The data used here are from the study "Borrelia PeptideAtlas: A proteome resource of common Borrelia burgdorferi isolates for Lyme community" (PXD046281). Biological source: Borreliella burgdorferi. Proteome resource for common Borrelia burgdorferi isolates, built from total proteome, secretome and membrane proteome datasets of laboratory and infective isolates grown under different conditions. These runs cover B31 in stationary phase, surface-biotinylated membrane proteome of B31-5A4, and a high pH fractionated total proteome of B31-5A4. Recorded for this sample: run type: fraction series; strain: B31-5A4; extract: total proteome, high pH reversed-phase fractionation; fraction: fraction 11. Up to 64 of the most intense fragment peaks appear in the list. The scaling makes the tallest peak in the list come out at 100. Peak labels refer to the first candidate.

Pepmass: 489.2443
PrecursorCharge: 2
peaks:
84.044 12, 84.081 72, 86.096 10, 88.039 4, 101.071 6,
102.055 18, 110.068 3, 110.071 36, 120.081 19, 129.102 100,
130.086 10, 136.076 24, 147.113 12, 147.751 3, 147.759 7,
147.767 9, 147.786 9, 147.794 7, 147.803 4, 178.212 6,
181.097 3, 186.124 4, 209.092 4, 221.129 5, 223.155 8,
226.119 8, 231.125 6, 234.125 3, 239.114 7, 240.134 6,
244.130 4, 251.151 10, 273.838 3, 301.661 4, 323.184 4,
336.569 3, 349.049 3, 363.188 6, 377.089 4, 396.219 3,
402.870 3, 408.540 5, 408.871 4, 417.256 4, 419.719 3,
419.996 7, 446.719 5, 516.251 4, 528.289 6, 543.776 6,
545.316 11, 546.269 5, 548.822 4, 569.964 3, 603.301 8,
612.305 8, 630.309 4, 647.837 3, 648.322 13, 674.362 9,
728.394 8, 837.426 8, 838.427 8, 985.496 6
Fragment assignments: none
Possible identities: unassigned
Measured neutral mass: 976.474 Da